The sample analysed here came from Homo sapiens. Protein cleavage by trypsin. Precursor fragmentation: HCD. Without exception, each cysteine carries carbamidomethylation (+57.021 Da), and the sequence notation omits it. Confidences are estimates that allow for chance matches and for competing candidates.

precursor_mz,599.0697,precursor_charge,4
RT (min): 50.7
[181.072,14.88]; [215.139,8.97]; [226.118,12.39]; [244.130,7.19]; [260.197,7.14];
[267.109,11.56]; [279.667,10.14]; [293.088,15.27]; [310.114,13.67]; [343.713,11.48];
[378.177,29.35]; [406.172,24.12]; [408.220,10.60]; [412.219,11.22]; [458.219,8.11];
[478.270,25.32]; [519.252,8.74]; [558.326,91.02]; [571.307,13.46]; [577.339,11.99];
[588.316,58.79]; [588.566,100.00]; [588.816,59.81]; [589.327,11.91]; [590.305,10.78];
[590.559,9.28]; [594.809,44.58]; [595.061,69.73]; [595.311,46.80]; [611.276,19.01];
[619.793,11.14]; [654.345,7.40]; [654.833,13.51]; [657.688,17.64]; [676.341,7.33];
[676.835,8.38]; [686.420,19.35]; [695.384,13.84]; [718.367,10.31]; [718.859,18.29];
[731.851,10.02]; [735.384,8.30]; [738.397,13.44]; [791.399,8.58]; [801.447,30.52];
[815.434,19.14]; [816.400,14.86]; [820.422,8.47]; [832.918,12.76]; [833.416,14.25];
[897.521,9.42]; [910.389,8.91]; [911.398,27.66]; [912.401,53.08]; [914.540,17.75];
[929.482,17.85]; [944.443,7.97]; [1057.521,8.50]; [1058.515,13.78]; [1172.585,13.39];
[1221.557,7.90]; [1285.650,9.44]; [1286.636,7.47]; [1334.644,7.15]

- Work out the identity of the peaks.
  {"181.072": "b1", "226.118": "internal SGV-H2O", "244.130": "internal SGV", "279.667": "y6++", "310.114": "b2", "343.713": "y7++", "412.219": "internal DKPA", "558.326": "y6", "594.809": "precursor-NH3++++", "595.061": "precursor-NH3++++ 13C", "595.311": "precursor-NH3++++ 13C2", "611.276": "b10-NH3++", "619.793": "b10++", "657.688": "y18+++", "676.341": "b11++", "686.420": "y7", "695.384": "y19+++", "731.851": "b12-NH3++", "738.397": "y20+++", "801.447": "y8", "914.540": "y9", "929.482": "y17++", "1221.557": "b10-NH3", "1334.644": "b11-NH3"}

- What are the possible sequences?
  (carb)-HELLNSTREDLQLDKPASGVK, 99%

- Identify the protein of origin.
  General transcription factor II-I (GTF2I, P78347), residues 436 to 456.

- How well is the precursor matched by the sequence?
  The theoretical value, m/z 599.0659, yields a relative error of +6.3 ppm.

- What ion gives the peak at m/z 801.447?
  For m/z 801.447, the assignment is y8: the last 8 residues (DKPASGVK), charge 1+.

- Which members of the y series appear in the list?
  y6, y7, y8, y9, y17, y18, y19 and y20.